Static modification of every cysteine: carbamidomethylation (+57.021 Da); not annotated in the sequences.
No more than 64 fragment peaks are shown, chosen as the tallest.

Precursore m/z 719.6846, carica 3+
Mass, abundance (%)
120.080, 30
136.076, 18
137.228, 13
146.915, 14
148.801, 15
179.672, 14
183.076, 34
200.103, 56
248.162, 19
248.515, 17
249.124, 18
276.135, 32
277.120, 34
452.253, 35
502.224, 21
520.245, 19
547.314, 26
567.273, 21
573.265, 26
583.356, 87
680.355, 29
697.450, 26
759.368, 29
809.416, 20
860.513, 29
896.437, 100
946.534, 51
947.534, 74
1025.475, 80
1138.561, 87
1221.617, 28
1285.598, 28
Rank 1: AQVSGGSTAIM(ox)LESELDGFTK (confidence 0.99)
Error: +0.6 ppm
Explained intensity: 52%
Cleavages seen: 11 of 20
Peak labels: 120.080 is imm F; 183.076 is b2-NH3; 200.103 is b2; 248.162 is y2; 249.124 is int. FT; 452.253 is y4; 567.273 is y5; 680.355 is y6; 759.368 is b9; 809.416 is y7; 896.437 is y8; 1025.475 is y9; 1138.561 is y10; 1285.598 is y11

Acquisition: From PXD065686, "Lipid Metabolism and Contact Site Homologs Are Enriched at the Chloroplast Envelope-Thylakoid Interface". The sample was prepared from Lathyrus oleraceus. Sample details: material: chloroplast membrane fraction; extract: sucrose gradient membrane fraction, in-gel tryptic digest. The enzyme used for digestion was trypsin. Spectra from Orbitrap Eclipse.